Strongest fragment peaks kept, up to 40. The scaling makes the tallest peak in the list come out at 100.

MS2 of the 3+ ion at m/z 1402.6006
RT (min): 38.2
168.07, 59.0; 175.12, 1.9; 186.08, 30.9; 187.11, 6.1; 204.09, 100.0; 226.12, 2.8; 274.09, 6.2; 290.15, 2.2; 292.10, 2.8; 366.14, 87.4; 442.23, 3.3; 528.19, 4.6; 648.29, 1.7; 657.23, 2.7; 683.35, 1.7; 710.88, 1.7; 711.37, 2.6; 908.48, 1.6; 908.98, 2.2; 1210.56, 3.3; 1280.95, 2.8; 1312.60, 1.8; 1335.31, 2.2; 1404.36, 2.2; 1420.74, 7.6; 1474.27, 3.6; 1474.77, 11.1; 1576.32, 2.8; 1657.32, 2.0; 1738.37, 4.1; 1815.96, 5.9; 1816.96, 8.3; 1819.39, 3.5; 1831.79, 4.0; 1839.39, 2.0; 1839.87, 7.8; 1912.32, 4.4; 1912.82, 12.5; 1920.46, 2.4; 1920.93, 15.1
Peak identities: none
Potential peptides: none found
Measured neutral mass: 4204.780 Da

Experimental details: Enzyme used for proteolysis: trypsin. Fragmentation = HCD.